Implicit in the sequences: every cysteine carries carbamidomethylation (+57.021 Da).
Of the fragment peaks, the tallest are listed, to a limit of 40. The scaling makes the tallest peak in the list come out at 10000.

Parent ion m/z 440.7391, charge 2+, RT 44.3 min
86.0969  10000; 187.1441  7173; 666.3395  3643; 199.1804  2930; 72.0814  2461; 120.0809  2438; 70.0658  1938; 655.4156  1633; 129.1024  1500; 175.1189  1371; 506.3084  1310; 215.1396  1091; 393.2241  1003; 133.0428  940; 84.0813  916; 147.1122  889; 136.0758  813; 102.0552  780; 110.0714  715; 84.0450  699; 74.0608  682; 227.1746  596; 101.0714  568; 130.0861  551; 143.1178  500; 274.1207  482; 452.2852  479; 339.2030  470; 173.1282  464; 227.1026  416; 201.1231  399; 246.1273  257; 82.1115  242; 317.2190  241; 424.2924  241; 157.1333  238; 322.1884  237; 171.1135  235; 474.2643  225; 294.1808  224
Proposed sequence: TLCLAFR
Chance of being right: 0.50
Runners-up: TICLAFR, probability 0.50
Measured neutral mass: 879.464 Da
What each peak is (first sequence):
* 74.0608 = a1
* 86.0969 = imm. L/I
* 120.0809 = imm. F
* 133.0428 = imm. C(cam)
* 175.1189 = y1
* 187.1441 = a2
* 215.1396 = b2
* 246.1273 = LC-CO internal
* 274.1207 = LC internal
* 322.1884 = y2
* 393.2241 = y3
* 506.3084 = y4
* 666.3395 = y5

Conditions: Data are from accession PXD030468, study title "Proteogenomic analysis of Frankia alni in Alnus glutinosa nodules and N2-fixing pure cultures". Sample conditions: organism: Frankia alni; strain: ACN14a. Proteolytic enzyme: trypsin. Recorded on Q Exactive HF.